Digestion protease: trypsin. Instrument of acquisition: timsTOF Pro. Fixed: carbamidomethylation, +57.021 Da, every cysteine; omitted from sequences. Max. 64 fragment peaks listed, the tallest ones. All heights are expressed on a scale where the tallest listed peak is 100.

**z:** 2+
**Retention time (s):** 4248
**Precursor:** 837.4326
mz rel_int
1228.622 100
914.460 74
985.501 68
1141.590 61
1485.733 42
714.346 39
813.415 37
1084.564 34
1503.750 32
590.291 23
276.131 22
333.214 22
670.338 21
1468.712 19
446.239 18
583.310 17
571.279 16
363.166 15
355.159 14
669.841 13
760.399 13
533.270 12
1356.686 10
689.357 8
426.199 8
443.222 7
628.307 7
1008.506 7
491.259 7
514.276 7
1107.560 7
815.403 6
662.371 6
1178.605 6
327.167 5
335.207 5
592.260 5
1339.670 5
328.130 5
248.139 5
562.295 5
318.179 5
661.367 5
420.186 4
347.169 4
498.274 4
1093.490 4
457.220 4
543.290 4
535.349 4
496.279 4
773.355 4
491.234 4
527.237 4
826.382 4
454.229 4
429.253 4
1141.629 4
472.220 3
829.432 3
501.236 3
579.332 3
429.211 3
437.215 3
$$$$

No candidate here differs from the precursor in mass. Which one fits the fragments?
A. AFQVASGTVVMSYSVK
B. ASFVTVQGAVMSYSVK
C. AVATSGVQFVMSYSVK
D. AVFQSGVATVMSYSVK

Choice D (AVFQSGVATVMSYSVK).

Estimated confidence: 99%
Peak labels: y3 = 333.214 | y4 = 496.279 | y5 = 583.310 | y6 = 714.346 | y7 = 813.415 | y8 = 914.460 | y9 = 985.501 | y10 = 1084.564 | y11 = 1141.590 | y12 = 1228.622 | y13 = 1356.686 | y14 = 1503.750 | b3 = 318.179 | b4 = 446.239 | b5 = 533.270 | b6 = 590.291 | b7 = 689.357 | b8 = 760.399 | y11-H2O(2+) = 562.295 | y13-NH3 = 1339.670 | y13-H2O(2+) = 669.841 | y13-NH3(2+) = 670.338 | y14-H2O = 1485.733 | b4-NH3 = 429.211 | a7 = 661.367 | int. FQ-CO = 248.139 | int. FQ = 276.131 | int. FQS = 363.166 | int. FQSG = 420.186